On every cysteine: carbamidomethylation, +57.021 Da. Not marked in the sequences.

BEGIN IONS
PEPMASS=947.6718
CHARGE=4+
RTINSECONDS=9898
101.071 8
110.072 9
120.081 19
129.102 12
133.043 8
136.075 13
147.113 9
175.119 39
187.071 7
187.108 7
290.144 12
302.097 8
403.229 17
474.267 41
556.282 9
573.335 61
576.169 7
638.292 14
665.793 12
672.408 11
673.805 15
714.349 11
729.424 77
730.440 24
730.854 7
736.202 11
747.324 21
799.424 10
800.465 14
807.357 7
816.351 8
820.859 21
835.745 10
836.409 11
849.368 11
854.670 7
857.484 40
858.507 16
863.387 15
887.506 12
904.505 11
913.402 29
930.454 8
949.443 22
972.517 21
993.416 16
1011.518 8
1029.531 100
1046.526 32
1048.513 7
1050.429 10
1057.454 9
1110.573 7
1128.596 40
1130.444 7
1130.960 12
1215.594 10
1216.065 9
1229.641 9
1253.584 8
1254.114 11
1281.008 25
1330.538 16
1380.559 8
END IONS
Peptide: LVHDM[+15.9949]NHPPSGEYFGQCGGCGEDVVGDGAGVVALDR
How sure: 99%
PTMs: oxidation on M5
Molecular formula: C158H239N47O56S3
Theoretical neutral mass: 3786.6461 Da
Matched intensity: 68%
Protein match: Thyroid receptor-interacting protein 6 (TRIP6, Q15654)
Residues: 263-298
Fragment assignments:
* 101.07 = imm Q
* 110.07 = imm H
* 120.08 = imm F
* 133.04 = imm C(cam)
* 136.08 = imm Y
* 175.12 = y1
* 187.07 = internal-GE
* 290.14 = y2
* 302.10 = internal-GED
* 403.23 = y3
* 474.27 = y4
* 556.28 = y12-NH3 2+
* 573.34 = y5
* 665.79 = b12 2+
* 672.41 = y6
* 729.42 = y7
* 747.32 = b13 2+
* 800.47 = y8
* 820.86 = b14 2+
* 849.37 = b15 2+
* 857.48 = y9
* 863.39 = b7
* 913.40 = b16 2+
* 972.52 = y10
* 993.42 = b17 2+
* 1011.52 = y11-H2O
* 1029.53 = y11
* 1050.43 = b19 2+
* 1110.57 = y12-H2O
* 1128.60 = y12
* 1130.44 = b20 2+
* 1281.01 = b23 2+
* 1330.54 = b24 2+

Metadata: Organism: Homo sapiens. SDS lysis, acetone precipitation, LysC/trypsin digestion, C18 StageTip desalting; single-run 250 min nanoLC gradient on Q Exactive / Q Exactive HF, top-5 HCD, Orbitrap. Sample details: material: cell line; strain: KURAMOCHI. The protein sample was treated with trypsin for digestion. Which fragmentation method? HCD.